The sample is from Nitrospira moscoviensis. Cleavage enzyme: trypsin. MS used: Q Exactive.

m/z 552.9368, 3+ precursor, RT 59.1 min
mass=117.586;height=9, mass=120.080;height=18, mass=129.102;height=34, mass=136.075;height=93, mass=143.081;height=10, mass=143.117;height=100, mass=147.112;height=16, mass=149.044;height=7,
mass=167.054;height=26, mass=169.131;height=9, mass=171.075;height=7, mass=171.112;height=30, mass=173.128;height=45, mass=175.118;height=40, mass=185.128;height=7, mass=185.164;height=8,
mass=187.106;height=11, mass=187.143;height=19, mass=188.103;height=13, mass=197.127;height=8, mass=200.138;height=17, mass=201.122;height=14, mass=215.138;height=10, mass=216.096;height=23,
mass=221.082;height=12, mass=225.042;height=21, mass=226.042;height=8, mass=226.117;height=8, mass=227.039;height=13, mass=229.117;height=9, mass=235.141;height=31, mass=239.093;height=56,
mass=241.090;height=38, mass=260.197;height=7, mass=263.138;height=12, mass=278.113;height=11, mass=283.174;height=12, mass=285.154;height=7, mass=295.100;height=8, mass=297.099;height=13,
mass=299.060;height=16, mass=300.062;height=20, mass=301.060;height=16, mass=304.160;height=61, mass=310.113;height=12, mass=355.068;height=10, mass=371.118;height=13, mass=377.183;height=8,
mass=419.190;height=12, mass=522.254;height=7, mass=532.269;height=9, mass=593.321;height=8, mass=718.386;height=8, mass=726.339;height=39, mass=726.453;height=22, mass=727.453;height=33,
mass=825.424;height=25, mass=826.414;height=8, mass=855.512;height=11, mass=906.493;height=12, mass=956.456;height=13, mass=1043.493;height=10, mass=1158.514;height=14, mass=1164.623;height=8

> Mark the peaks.
a2: 143.117
b2: 171.112
y1: 175.118
b3: 285.154
y2: 304.160
y3: 419.190
y4: 532.269
y7: 825.424
y8: 956.456
y9: 1043.493
y10: 1158.514

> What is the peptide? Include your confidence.
1) AVNTLDSMVGHLDER | 0.99

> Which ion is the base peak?
The m/z 143.117 peak is a2, meaning the first 2 residues (AV), charge 1+, minus CO.

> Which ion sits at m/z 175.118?
m/z 175.118: y1, the last residue (R), charge 1+.

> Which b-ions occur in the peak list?
b2 and b3.